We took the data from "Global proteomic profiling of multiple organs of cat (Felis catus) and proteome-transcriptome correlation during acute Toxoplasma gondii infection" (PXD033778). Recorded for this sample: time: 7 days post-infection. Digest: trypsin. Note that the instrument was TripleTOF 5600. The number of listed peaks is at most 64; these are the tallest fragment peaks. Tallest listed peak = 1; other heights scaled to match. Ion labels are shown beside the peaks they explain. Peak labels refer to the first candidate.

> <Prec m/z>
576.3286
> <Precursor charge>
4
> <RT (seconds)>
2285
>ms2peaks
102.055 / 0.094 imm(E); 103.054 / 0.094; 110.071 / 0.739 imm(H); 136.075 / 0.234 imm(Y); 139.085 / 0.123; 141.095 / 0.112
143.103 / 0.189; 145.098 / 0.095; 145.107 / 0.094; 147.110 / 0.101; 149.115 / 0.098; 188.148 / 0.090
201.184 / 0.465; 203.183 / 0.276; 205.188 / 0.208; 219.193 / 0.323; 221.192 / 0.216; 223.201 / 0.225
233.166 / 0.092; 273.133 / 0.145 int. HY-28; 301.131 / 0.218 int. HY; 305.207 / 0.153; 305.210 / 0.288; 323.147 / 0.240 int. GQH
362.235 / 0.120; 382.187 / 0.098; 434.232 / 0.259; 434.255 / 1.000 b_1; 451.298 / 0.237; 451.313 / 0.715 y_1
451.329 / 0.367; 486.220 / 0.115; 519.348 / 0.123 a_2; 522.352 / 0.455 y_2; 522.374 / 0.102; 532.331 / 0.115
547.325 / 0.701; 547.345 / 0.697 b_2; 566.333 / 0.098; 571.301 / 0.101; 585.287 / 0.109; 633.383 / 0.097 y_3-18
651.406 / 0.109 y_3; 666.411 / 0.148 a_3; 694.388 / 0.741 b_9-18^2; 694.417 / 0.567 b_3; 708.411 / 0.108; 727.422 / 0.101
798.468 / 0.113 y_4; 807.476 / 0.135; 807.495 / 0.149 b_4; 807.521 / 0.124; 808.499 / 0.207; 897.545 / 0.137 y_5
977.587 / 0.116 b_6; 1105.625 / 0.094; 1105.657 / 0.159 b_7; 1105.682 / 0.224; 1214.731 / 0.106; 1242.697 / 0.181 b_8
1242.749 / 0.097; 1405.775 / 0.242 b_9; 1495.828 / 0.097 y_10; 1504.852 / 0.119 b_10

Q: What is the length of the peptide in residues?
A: The peptide is 14 residues long.

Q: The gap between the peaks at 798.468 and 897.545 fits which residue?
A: A residue mass of 99.068, that of valine (V), matches the observed gap of 99.077.

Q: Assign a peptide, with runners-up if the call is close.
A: [iTRAQ8plex]-ELFLLGQHYVFEAK[iTRAQ8plex]
Probability correct: 0.99

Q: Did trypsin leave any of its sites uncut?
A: The peptide contains none.

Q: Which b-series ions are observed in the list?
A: b1, b2, b3, b4, b6, b7, b8, b9 and b10.

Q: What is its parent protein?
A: KIF-binding protein (KIFBP, A0ABI7Y592), residues 393 to 406.